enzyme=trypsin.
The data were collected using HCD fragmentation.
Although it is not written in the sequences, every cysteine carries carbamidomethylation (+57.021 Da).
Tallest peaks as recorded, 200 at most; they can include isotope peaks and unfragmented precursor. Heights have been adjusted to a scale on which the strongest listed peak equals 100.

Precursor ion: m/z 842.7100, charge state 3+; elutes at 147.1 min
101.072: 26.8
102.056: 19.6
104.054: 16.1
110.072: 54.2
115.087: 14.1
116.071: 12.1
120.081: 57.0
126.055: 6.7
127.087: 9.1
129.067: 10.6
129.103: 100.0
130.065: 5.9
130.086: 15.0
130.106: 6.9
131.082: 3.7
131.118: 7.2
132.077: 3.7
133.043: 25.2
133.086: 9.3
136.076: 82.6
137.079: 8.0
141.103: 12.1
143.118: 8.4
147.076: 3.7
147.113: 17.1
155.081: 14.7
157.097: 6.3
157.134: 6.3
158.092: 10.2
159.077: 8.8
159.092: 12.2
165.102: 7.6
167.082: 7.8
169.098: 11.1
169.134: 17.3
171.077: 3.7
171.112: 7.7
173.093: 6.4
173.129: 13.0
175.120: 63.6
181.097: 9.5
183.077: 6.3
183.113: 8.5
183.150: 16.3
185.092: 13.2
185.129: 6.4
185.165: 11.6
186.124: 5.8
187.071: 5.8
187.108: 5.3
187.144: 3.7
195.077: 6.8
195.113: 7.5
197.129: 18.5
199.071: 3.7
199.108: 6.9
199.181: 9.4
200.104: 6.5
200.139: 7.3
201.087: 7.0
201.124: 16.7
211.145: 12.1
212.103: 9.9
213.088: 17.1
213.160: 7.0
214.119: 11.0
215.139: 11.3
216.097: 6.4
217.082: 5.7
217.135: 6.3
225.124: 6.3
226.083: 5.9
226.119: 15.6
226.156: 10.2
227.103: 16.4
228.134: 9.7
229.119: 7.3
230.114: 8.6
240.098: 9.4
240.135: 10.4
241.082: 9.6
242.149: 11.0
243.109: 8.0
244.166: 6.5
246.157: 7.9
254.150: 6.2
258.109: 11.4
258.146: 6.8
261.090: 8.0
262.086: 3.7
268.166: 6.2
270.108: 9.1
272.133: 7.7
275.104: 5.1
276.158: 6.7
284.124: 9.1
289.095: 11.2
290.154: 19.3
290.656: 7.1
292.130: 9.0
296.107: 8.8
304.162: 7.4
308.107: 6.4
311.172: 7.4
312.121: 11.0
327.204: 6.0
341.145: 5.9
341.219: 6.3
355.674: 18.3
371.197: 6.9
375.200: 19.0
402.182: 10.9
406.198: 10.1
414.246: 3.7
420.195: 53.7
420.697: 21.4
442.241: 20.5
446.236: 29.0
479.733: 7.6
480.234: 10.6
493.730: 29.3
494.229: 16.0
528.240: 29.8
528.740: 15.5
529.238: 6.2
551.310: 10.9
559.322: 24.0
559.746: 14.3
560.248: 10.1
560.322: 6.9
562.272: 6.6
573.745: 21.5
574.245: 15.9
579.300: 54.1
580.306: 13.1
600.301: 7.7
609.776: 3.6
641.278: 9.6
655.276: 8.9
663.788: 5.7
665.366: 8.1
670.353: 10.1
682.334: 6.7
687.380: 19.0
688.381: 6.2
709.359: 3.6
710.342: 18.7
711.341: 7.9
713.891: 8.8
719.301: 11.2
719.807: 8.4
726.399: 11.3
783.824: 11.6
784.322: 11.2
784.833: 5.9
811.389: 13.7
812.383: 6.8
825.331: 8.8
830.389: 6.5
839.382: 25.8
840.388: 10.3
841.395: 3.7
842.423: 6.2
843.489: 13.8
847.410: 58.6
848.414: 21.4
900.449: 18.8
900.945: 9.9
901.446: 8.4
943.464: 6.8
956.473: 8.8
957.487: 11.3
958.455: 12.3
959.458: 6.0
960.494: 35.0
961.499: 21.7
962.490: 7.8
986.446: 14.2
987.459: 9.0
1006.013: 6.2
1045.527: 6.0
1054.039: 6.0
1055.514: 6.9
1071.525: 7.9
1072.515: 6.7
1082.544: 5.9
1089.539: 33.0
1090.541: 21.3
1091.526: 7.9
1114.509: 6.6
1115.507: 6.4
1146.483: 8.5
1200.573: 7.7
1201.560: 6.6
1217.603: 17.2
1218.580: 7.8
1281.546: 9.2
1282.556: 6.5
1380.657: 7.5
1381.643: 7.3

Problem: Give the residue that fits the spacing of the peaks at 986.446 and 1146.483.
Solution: The match is cysteine (C) with carbamidomethylation: gap 160.037, residue mass 160.031.

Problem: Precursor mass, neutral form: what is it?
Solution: First m/z − 1.00728, then × 3: 2525.108 Da.

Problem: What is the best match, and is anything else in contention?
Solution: DRVAHMEFCYQELCQLAAER [highly likely, 90%]

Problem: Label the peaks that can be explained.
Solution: 101.072 [imm Q], 102.056 [imm E], 104.054 [imm M], 110.072 [imm H], 120.081 [imm F], 133.043 [imm C(cam)], 136.076 [imm Y], 137.079 [imm Y isotope], 143.118 [int(VA-CO)], 157.134 [int(LA-CO)], 158.092 [y1-NH3], 171.112 [int(VA)], 173.093 [int(AE-CO)], 175.120 [y1], 183.077 [int(AE-H2O)], 185.129 [int(LA)], 201.087 [int(AE)], 230.114 [int(QE-CO)], 240.098 [int(QE-H2O)], 242.149 [int(QL)], 258.109 [int(QE)], 261.090 [int(ME)], 272.133 [b2], 289.095 [int(CQ)], 290.154 [b5^2], 290.656 [b5^2 isotope], 292.130 [int(YQ)], 304.162 [y2], 308.107 [int(FC)], 355.674 [b6^2], 375.200 [y3], 402.182 [int(LCQ)], 414.246 [a4], 420.195 [b7^2], 420.697 [b7^2 isotope], 442.241 [b4], 446.236 [y4], 493.730 [b8^2], 494.229 [b8^2 isotope], 559.322 [y5], 560.322 [y5 isotope], 562.272 [b5-NH3], 573.745 [b9^2], 574.245 [b9^2 isotope], 579.300 [b5], 580.306 [b5 isotope], 600.301 [y10-H2O^2], 655.276 [b10^2], 670.353 [y6-NH3], 687.380 [y6], 688.381 [y6 isotope], 710.342 [b6], 711.341 [b6 isotope], 719.301 [b11^2], 719.807 [b11^2 isotope], 783.824 [b12^2], 784.322 [b12^2 isotope], 811.389 [a7], 830.389 [y7-NH3], 839.382 [b7], 840.388 [b7 isotope], 841.395 [b7 2nd isotope], 847.410 [y7], 848.414 [y7 isotope], 943.464 [y8-NH3], 958.455 [a8], 959.458 [a8 isotope], 960.494 [y8], 961.499 [y8 isotope], 986.446 [b8], 1071.525 [y9-H2O], 1072.515 [y9-NH3], 1089.539 [y9], 1090.541 [y9 isotope], 1146.483 [b9], 1200.573 [y10-NH3], 1217.603 [y10], 1380.657 [y11]

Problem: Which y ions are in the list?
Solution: y1, y2, y3, y4, y5, y6, y7, y8, y9, y10 and y11.